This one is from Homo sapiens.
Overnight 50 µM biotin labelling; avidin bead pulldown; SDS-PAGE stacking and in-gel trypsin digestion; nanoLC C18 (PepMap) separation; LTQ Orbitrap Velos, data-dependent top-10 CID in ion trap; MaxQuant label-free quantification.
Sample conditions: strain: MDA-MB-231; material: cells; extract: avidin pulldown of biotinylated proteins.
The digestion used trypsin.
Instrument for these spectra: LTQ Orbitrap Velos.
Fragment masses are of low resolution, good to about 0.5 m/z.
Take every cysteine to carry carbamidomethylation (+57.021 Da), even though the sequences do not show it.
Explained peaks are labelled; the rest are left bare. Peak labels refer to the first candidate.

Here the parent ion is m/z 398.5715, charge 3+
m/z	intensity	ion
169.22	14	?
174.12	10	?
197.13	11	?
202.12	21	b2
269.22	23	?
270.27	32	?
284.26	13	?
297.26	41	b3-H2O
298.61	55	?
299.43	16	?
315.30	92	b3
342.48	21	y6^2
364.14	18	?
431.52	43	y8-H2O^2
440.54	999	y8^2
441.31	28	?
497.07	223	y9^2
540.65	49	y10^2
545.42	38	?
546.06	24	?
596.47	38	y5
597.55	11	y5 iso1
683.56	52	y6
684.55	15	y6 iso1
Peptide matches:
1) NSIPVSPVRPK	confident, 99%
Chemical formula: C53H92N16O15
Intensity explained: 85%
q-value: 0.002
Source protein: SH3 and PX domain-containing protein 2A (SH3PXD2A, Q5TCZ1)
Precursor neutral mass: 1192.693 Da
Residues the ladder does not order: P4-V5, P7-K11